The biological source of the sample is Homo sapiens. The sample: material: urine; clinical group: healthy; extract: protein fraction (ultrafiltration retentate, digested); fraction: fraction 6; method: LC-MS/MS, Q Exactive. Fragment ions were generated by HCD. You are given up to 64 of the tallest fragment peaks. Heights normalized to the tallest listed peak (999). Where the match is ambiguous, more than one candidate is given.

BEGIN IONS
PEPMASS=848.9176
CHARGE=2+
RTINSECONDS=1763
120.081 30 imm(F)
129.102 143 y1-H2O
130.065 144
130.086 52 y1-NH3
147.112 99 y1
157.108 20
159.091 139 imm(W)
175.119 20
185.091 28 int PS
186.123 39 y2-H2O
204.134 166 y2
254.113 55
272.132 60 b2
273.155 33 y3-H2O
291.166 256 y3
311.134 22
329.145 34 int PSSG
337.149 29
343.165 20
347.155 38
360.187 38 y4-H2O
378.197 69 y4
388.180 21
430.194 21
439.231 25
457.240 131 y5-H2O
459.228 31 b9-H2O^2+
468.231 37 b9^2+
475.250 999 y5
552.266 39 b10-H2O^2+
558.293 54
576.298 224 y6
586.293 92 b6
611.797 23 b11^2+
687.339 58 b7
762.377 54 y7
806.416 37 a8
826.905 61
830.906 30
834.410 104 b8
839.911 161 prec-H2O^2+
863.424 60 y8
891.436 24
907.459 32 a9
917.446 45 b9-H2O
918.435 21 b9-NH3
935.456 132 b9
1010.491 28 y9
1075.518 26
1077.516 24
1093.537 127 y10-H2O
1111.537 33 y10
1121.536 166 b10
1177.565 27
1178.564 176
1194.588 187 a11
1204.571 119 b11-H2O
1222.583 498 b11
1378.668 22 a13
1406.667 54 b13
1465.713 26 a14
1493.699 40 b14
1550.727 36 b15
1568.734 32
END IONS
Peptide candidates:
* RDASGVTFTWTPSSGK [99%]
Molecular formula: C74H113N21O25; Precursor mass error: -0.6 ppm; Cleavages seen: 11 of 15; Precursor neutral mass: 1695.821 Da